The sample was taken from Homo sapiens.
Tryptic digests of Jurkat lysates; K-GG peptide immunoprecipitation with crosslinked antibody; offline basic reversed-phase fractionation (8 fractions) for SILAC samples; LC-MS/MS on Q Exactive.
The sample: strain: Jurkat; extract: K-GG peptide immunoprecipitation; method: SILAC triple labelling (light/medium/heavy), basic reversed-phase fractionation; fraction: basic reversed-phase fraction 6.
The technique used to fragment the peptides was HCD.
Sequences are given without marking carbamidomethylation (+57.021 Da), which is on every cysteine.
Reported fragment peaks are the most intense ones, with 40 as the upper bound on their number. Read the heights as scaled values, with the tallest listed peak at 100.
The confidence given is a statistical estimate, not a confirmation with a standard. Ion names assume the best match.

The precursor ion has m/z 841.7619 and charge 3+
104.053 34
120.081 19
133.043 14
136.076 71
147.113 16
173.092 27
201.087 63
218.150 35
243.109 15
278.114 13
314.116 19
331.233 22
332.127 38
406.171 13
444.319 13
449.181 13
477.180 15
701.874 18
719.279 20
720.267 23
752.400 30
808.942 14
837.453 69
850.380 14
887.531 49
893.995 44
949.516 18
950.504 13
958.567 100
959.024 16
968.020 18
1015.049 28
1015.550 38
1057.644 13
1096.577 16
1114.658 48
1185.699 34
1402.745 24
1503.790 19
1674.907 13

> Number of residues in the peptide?
24 residues long.

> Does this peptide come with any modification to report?
The answer is yes: deamidation on N18.

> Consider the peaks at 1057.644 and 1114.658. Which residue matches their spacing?
The distance between the peaks is 57.014, which fits the residue mass of glycine (G), 57.021.

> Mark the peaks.
331.233 y3 +AKL | 444.319 y4 +L | 887.531 y8 | 958.567 y9 +A | 1057.644 y10 +V | 1114.658 y11 +G | 1185.699 y12 +A | 1402.745 y14 +GC | 701.874 y14^2 | 1503.790 y15 +T | 752.400 y15^2 | 808.942 y16^2 +L | 837.453 y17^2 +G | 893.995 y18^2 +L | 1015.049 y20^2 +NQ | 1096.577 y21^2 +Y | 201.087 b2 +EA | 332.127 b3 +M | 850.380 b7 | 949.516 y19-17^2 | 314.116 b3-18 | 477.180 b4-18 | 719.279 b6-18 | 720.267 b6-17 | 173.092 a2 | 104.053 Imm-M | 136.076 Imm-Y | 1015.550 y20^2 iso1

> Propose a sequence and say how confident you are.
EAMYNQLGLTGCAGVASN[+0.9840]KLLAKL, good, 90%

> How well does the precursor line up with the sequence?
From the calculated m/z, 841.7697, an error of -9.3 ppm follows.